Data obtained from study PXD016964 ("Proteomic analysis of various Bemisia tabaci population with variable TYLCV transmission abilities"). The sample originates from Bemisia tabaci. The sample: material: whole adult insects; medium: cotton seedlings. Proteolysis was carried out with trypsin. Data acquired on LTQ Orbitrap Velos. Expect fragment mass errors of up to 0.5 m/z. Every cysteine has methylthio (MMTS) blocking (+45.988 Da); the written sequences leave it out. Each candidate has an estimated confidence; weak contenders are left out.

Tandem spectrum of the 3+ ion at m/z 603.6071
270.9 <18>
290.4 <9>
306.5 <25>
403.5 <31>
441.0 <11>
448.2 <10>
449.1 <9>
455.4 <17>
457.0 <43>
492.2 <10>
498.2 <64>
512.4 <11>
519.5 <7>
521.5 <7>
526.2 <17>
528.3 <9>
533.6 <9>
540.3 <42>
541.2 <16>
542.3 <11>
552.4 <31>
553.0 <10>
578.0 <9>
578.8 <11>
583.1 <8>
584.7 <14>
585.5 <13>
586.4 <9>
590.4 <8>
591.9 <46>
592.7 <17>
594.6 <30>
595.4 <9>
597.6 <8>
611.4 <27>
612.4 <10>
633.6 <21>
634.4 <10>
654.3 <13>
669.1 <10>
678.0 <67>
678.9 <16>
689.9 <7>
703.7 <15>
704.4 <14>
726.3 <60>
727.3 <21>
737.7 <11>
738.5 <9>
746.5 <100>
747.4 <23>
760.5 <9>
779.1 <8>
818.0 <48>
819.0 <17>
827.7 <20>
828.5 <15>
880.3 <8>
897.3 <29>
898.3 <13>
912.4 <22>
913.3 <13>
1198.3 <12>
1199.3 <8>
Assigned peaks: 403.5 y3 | 540.3 y4 | 270.9 y4++ | 611.4 y5 | 726.3 y6 | 912.4 y7 | 457.0 y7++ | 521.5 y8++ | 678.0 y11++ | 746.5 y12++ | 498.2 y12+++ | 552.4 y13+++ | 455.4 b4 | 526.2 b5 | 654.3 b6 | 897.3 b8 | 1198.3 b10 | 703.7 b12++ | 760.5 b13++ | 818.0 b14++ | 880.3 b8-NH3 | 597.6 prec-H2O+++ | 541.2 y4 M+1 | 612.4 y5 M+1 | 727.3 y6 M+1 | 898.3 b8 M+1 | 913.3 y7 M+1 | 1199.3 b10 M+1
Suggested sequence: GPYHAQNEWDAHLDR
Estimated confidence: 99%
Mods: none | Molecular formula: C79H109N25O25 | Calculated mass: 1807.8026 Da | Precursor mass error: -1.8 ppm | Backbone bonds with an ion: 13 of 14 | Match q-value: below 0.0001 | Source protein: Myofilin (BEMITA_LOCUS5618, A0A9P0A7T8) | Position in protein: 124-138 | Species: Bemisia tabaci | Residues the ladder does not order: G1-P2